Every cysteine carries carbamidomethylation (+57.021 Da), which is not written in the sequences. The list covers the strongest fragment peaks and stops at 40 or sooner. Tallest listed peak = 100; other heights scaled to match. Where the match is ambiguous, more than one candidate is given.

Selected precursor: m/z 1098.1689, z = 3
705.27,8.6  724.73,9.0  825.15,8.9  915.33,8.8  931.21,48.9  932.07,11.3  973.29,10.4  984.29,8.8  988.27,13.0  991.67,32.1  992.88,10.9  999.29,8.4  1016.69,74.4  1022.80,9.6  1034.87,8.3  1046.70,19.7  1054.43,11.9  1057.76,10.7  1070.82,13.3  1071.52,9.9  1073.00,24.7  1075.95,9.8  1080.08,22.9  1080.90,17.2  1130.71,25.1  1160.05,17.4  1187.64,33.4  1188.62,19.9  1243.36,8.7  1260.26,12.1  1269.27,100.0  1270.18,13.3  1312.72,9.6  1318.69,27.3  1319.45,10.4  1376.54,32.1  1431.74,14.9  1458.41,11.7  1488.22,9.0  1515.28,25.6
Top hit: VYDYDVYNDLGNPDEDVDFTRPVLGGSEK selected as M+1 (probable)
Modified residues: none; Chemical formula: C145H211N35O53; Monoisotopic mass: 3290.4891 Da; Share of listed intensity explained: 55%; Cleavages seen: 11 of 28; Source protein: Lipoxygenase (KP509_04G079300, A0A8T2UUN2); Species: Ceratopteris richardii; Observed mass: 3291.485 Da (M+1 peak); Order taken from the database: V1-Y2, D3-Y4, P13-D14, E15-K29
Identified fragments: y15^2 at 825.15, y17^2 at 931.21, y18^2 at 988.27, y19^2 at 1016.69, y20^2 at 1073.00, y21^2 at 1130.71, y22^2 at 1187.64, y23^2 at 1269.27, y24^2 at 1318.69, y25^2 at 1376.54, b12 at 1431.74, y27^2 at 1515.28

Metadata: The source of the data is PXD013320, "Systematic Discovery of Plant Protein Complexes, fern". Species sampled: Ceratopteris richardii. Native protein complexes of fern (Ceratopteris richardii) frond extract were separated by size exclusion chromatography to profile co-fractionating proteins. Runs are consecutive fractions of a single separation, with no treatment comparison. Experimental condition: run type: fraction series; material: frond extract; extract: native extract, size exclusion chromatography. The protein sample was treated with trypsin for digestion. Instrument for these spectra: Orbitrap Fusion. Fragment masses are of low resolution, good to about 0.5 m/z.